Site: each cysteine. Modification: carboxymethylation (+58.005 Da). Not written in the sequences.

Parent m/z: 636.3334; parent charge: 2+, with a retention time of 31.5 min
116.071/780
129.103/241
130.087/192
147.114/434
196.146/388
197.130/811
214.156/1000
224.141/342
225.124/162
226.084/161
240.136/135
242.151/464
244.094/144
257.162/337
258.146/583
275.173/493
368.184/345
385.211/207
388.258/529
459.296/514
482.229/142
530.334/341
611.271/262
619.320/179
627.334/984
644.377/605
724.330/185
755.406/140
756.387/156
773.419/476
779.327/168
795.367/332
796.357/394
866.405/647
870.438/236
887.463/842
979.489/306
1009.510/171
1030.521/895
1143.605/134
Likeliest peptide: QLE[Methyl]NENAALQK
How sure: 0.90
Modifications: methylation on E3; Elemental formula: C53H90N16O20; Calculated mass: 1270.6517 Da; Bonds covered: 10 of 10; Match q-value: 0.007; Protein: Paramyosin (MEDL_24660, A0A8S3RM96); Neutral mass: 1270.652 Da; Residues whose order the peaks leave open: none
Interpreted peaks: 147.114 is y1, 275.173 is y2, 388.258 is y3, 459.296 is y4, 530.334 is y5, 644.377 is y6, 773.419 is y7, 887.463 is y8, 1030.521 is y9, 1143.605 is y10, 242.151 is b2, 385.211 is b3, 129.103 is y1-18, 130.087 is y1-17, 257.162 is y2-18, 258.146 is y2-17, 755.406 is y7-18, 756.387 is y7-17, 870.438 is y8-17, 224.141 is b2-18, 225.124 is b2-17, 368.184 is b3-17, 482.229 is b4-17, 611.271 is b5-17, 724.330 is b6-18, 795.367 is b7-18, 796.357 is b7-17, 866.405 is b8-18, 979.489 is b9-18, 214.156 is a2, 627.334 is precursor-18^2+, 226.084 is int(NE-18), 244.094 is int(NE)

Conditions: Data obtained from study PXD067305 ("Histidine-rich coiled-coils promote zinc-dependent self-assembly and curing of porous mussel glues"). Organism of origin: Mytilus edulis. The proteins were cleaved with trypsin. Spectrometer: Orbitrap Fusion.